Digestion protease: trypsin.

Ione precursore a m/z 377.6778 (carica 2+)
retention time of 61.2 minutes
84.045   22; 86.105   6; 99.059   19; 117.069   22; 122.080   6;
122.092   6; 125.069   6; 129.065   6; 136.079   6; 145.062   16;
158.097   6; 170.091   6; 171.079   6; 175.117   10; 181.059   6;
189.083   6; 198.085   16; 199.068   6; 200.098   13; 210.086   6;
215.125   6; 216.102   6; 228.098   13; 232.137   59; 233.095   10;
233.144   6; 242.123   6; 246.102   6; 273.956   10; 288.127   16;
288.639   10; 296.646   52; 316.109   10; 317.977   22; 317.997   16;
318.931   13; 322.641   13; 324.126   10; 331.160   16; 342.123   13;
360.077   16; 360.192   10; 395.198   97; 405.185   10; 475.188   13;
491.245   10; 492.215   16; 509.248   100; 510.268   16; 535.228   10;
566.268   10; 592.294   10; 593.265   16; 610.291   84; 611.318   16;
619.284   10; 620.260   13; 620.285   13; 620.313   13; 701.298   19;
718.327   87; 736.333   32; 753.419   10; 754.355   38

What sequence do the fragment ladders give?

Taking the precursor at m/z 377.6778 with its charge of 2+, we get a neutral mass of 753.341 Da.

y ions, from the C-terminus, starting at water plus a proton (19.018):
y1 175.117: +156.099 = R
y2 232.137: +57.020 = G
y3 395.198: +163.061 = Y
y4 509.248: +114.050 = N
y5 610.291: +101.043 = T
Subtracting the last y ion from MH+: 144.06 = a gap consistent with G + S

In the b series, reading runs from the N-terminus and begins at a proton (1.007):
b2 145.062: +144.055 = a gap consistent with G + S
b3 246.102: +101.040 = T

That gives {144.055}TNYGR; these steps do not settle the rest.

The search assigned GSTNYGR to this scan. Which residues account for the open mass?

144.055 Da is GS, whose residues add up to 144.053.
The peptide's calculated mass is 753.341 Da.

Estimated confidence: almost certain
Assignments: 117.069: a2 | 145.062: b2 | 158.097: y1-NH3 | 175.117: y1 | 189.083: internal ST | 228.098: b3-H2O | 232.137: y2 | 233.144: y2 isotope | 246.102: b3 | 296.646: y5-H2O^2 | 342.123: b4-H2O | 395.198: y3 | 492.215: y4-NH3 | 509.248: y4 | 592.294: y5-H2O | 593.265: y5-NH3 | 610.291: y5